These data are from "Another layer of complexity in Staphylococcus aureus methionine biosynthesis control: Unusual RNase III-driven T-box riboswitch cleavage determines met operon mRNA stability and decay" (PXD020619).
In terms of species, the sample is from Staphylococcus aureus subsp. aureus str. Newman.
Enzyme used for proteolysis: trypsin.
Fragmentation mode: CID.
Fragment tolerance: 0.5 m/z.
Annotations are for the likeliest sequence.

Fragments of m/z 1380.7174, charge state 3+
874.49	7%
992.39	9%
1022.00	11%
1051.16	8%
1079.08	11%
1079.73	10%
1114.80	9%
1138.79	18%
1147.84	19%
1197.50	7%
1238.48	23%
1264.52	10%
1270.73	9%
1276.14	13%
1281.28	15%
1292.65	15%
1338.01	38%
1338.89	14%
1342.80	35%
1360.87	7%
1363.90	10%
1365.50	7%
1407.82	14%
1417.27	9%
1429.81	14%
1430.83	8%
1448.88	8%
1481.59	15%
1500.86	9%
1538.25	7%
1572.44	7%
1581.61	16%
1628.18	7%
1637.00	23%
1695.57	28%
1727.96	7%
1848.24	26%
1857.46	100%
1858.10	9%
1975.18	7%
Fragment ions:
874.49 → y8
1292.65 → y12
1429.81 → y13
1500.86 → y14
1727.96 → y16
1022.00 → y19^2+
1079.08 → y21^2+
1147.84 → y22^2+
1197.50 → y23^2+
1338.01 → y26^2+
1481.59 → y29^2+
1538.25 → y30^2+
1238.48 → y36^3+
1281.28 → y37^3+
1342.80 → y39^3+
1264.52 → b25^2+
1138.79 → y22-H2O^2+
1407.82 → y28-H2O^2+
1572.44 → y31-H2O^2+
1848.24 → y36-H2O^2+
1448.88 → b14-H2O
1581.61 → y31^2+ or b31-H2O^2+
1430.83 → y13 isotope
Peptide candidates:
* DAIKPNLVQSIEGTPALVHGGPFANIAHGC(+57.02)NSILATETAR [0.90]
Modifications: carbamidomethylation on C30
Formula: C180H291N53O57S
Calculated monoisotopic mass: 4139.1222 Da
Matched intensity: 55%
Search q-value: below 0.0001
Protein: Formate--tetrahydrofolate ligase (fhs, A6QHR5)
Position in protein: 250-289
Species: Staphylococcus aureus